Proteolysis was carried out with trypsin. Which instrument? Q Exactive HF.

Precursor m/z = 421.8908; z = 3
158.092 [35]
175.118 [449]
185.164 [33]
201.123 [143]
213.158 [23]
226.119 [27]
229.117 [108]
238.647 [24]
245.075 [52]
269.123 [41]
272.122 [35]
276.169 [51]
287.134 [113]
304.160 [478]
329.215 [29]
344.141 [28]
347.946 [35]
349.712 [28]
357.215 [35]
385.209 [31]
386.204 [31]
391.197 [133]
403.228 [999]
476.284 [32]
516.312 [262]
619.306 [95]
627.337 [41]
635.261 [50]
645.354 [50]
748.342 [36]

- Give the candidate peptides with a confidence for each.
  * FKDIDELVER - confident

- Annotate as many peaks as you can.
  175.118 -> y1; 304.160 -> y2; 403.228 -> y3; 516.312 -> y4; 645.354 -> y5; 276.169 -> b2; 391.197 -> b3; 619.306 -> b5; 748.342 -> b6; 158.092 -> y1-NH3; 287.134 -> y2-NH3; 386.204 -> y3-NH3; 627.337 -> y5-H2O; 185.164 -> internal LV-CO; 201.123 -> internal DI-CO; 213.158 -> internal LV; 229.117 -> internal DI; 245.075 -> internal DE; 357.215 -> internal KDI

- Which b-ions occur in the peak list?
  b2, b3, b5 and b6.

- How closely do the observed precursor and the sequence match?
  The theoretical m/z is 421.8908, which gives an error of -0.1 ppm.